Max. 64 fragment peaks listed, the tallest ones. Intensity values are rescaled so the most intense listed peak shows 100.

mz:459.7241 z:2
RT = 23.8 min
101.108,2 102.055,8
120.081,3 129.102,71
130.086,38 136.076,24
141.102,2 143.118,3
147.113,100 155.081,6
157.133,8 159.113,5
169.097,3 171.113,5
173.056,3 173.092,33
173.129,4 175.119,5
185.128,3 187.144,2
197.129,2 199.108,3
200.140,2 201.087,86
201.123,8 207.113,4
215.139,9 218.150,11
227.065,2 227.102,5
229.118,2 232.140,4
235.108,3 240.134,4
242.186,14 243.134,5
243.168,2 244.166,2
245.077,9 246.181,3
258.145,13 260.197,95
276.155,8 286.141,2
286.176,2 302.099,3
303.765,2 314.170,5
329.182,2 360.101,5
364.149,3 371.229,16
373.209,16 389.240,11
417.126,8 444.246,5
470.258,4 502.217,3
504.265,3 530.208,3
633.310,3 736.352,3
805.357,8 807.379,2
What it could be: {"LGDEDLEK": 0.99}
Modified residues: none
Theoretical neutral mass: 917.4342 Da
Mass error: -0.6 ppm
From protein: UBX domain-containing protein 6 (amls, Q7K0S5)
Location: 392-399
Species: Drosophila melanogaster
Measured neutral mass: 917.434 Da
Residues the ladder does not order: none
Peaks accounted for: immonium K at 101.108, immonium E at 102.055, y1-H2O at 129.102, y1-NH3 at 130.086, a2 at 143.118, y1 at 147.113, b2 at 171.113, a3 at 258.145, y2 at 276.155, b3 at 286.141, internal-GDE at 302.099, internal-DED at 360.101, y3-H2O at 371.229, y3 at 389.240, internal-GDED at 417.126, a5 at 502.217, y4 at 504.265, b5 at 530.208, y5 at 633.310, y7 at 805.357

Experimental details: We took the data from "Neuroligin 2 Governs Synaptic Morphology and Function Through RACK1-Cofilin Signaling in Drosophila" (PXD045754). The analysed material came from Drosophila melanogaster. The study asks how Drosophila Neuroligin 2 (DNlg2) controls F-actin assembly at the neuromuscular junction. Mass spectrometry was used to find DNlg2-interacting proteins. One experiment used GFP-Trap pull-down of EGFP-tagged DNlg2 against a GFP-only control. The other used GST pull-downs of the extracellular and intracellular DNlg2 fragments incubated with adult fly head lysate. The sample: extract: affinity pull-down. The proteins underwent trypsin digestion. Instrument: Q Exactive, HCD.